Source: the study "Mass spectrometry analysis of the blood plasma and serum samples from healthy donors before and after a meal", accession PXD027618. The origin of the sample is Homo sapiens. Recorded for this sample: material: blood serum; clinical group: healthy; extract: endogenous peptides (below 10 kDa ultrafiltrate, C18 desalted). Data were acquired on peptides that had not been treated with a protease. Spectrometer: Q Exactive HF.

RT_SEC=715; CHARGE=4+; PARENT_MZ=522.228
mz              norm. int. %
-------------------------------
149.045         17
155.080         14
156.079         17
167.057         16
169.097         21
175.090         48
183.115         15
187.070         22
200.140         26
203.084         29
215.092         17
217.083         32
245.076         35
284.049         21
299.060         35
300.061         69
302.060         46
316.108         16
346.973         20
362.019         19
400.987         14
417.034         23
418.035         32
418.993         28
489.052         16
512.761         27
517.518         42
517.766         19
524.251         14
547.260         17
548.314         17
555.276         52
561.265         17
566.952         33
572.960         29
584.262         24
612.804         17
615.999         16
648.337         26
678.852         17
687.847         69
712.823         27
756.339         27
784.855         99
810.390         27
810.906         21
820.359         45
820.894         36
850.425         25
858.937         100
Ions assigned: 175.090 (a2), 203.084 (b2), 316.108 (int ADE), 547.260 (y16³⁺), 548.314 (y5), 555.276 (y10²⁺), 612.804 (y11²⁺), 712.823 (y13²⁺), 756.339 (y14²⁺), 784.855 (y15²⁺), 820.359 (y16²⁺)
Candidates: {"MADEAGSEADHEGTHSTKRG": "high, 90%"}
PTMs: none | Formula: C81H128N28O35S | Calculated mass: 2084.8818 Da | Matched intensity: 26% | Protein's organism: Homo sapiens | Order not shown by the fragments: M1-A2, D3-E4, E8-A9, H11-H15, S16-G20